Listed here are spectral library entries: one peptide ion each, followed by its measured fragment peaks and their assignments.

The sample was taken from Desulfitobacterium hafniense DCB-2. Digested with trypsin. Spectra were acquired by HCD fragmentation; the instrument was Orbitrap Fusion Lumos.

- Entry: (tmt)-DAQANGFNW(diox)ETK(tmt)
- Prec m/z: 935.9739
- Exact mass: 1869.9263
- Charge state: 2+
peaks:
{120.081, 5} [F immonium]
{173.150, 11}
{178.255, 5}
{186.153, 12}
{188.160, 7}
{230.171, 100} [cleaved tag]
{230.177, 5}
{247.198, 5}
{273.213, 24}
{345.199, 82} [b1]
{376.277, 30} [y1]
{388.241, 33} [a2]
{416.236, 47} [b2]
{433.263, 15}
{477.325, 30} [y2]
{516.300, 30} [a3]
{544.295, 67} [b3]
{587.337, 13} [a4]
{606.369, 9} [y3]
{615.333, 23} [b4]
{632.359, 5}
{701.381, 6} [a5]
{729.376, 22} [b5]
{786.397, 17} [b6]
{807.412, 19} [y4-NH3]
{824.439, 7} [y4]
{905.471, 12} [a7]
{927.961, 6}
{933.468, 7} [b7]
{938.481, 10} [y5]
{1047.512, 10} [b8]
{1086.554, 6}
{1142.572, 8} [y7]
{1143.575, 11} [y7 M+1]
{1256.614, 5} [y8]
{1257.617, 9}
{1266.581, 5}
{1328.654, 9}
{1395.624, 5}
{1716.825, 7}
Posterior probability: 90%

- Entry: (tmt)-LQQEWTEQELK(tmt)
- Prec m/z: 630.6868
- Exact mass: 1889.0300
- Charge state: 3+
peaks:
{102.055, 19} [E immonium]
{120.081, 20}
{135.068, 16}
{136.076, 23}
{159.092, 61} [W immonium]
{175.120, 19}
{178.254, 13}
{230.171, 77} [cleaved tag]
{231.098, 13} [internal-TE]
{240.099, 19}
{302.086, 18}
{315.261, 20} [a1]
{343.256, 45} [b1]
{376.277, 100} [y1]
{401.118, 26}
{414.293, 13}
{419.128, 19}
{447.315, 17}
{458.283, 21}
{471.315, 38} [b2]
{489.362, 66} [y2]
{491.251, 18}
{542.352, 20}
{572.326, 18}
{599.373, 36} [b3]
{618.404, 40} [y3]
{654.314, 18}
{663.390, 18}
{686.369, 28}
{700.421, 26} [a4]
{702.383, 17}
{728.416, 90} [b4]
{746.463, 22} [y4]
{767.398, 14}
{787.416, 18}
{815.411, 17}
{868.475, 22}
{886.497, 14} [a5]
{914.495, 25} [b5]
{1015.542, 15} [b6]
Posterior probability: 99%

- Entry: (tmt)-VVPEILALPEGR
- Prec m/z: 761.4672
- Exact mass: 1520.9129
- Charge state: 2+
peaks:
{158.093, 3} [y1-NH3]
{175.120, 9} [y1]
{199.109, 7} [internal-PE-CO]
{227.104, 22} [internal-PE]
{230.171, 50} [cleaved tag]
{232.141, 24} [y2]
{301.245, 36} [a1]
{328.256, 6}
{329.240, 72} [b1]
{340.188, 17} [internal-PEI]
{398.205, 6}
{400.314, 11} [a2]
{411.226, 4} [internal-ALPE]
{428.309, 43} [b2]
{441.211, 16} [y4-NH3]
{453.273, 7} [internal-PEIL]
{458.238, 18} [y4]
{496.315, 5}
{524.310, 15} [internal-PEILA]
{571.323, 6} [y5]
{609.400, 3}
{623.379, 4}
{637.395, 5} [internal-PEILAL]
{642.360, 8} [y6]
{654.406, 20} [b4]
{739.495, 4} [a5]
{755.444, 9} [y7]
{767.490, 23} [b5]
{868.529, 18} [y8]
{880.575, 13} [b6]
{951.612, 19} [b7]
{997.572, 6} [y9]
{1064.697, 7} [b8]
{1094.625, 100} [y10]
{1193.693, 35} [y11]
{1292.762, 10}
{1363.799, 23}
{1364.799, 28}
{1366.809, 15}
{1367.806, 16}
Posterior probability: 99%